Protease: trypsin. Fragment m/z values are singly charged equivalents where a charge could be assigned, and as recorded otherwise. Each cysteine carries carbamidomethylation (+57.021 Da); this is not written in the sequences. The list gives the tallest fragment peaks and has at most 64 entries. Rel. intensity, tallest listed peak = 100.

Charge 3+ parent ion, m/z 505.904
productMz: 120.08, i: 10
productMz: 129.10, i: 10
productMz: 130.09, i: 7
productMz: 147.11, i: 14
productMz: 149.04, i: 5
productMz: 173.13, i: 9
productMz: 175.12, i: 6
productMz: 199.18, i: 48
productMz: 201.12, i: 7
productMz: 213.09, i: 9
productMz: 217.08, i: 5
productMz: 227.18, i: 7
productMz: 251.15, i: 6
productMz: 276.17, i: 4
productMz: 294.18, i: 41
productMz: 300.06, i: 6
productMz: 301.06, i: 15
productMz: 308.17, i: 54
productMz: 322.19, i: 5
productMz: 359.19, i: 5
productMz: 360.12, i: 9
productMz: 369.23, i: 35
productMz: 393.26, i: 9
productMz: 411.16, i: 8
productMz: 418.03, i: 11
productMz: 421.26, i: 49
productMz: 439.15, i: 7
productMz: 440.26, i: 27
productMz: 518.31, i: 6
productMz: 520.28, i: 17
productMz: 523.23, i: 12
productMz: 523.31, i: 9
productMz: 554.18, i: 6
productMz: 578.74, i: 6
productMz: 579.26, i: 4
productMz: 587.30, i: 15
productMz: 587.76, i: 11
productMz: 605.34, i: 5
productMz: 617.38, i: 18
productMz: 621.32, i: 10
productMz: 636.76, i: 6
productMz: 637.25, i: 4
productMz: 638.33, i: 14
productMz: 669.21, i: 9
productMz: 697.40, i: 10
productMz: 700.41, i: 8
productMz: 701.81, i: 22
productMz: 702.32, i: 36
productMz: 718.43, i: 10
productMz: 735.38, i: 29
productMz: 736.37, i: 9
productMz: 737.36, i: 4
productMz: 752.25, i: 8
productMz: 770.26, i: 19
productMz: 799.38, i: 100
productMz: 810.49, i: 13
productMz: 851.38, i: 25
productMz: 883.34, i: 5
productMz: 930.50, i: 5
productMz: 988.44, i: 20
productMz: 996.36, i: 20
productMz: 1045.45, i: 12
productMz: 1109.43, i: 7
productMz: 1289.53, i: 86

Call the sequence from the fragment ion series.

In neutral form, the 3+ precursor at m/z 505.904 has a mass of 1514.690 Da.

For the y series, read from the C-terminus and start from water plus a proton (19.018):
y1 147.11: +128.09 = K
y2 294.18: +147.07 = F
y4 520.28: +226.10 = a gap that fits E + P (order open)
y5 621.32: +101.04 = T
y7 851.38: +230.06 = maybe D + D
y8 988.44: +137.06 = H
y9 1045.45: +57.01 = G
y11 1289.53: +244.08 = a gap that fits D + E, or M(+15.99) + P (order open)
From the end of the y ladder to the whole peptide (MH+): 226.17 = maybe L/I + L/I

Partial sequence: <gap 226.17><gap 244.08>GH<gap 230.06>T<gap 226.10>FK.

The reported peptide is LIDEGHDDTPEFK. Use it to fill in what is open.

226.17: LI, 226.168 by calculation
244.08: DE, 244.070 by calculation
230.06: DD, 230.054 by calculation
226.10: PE, 226.095 by calculation
Total: 1514.689 Da calculated, 1514.690 Da from the precursor.

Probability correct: 99%
Marked peaks: y1 +K at 147.11; y2 +F at 294.18; y4 +PE at 520.28; y5 +T at 621.32; y7 +DD at 851.38; y8 +H at 988.44; y9 +G at 1045.45; y9 2+ at 523.23; y10 2+ +E at 587.76; y11 +D at 1289.53; y12 2+ +I at 701.81; b2 +LI at 227.18; y1-H2O at 129.10; y1-NH3 at 130.09; y2-H2O at 276.17; y10-H2O 2+ at 578.74; y11-NH3 2+ at 636.76; a2 at 199.18; DEGH internal at 439.15; immonium F at 120.08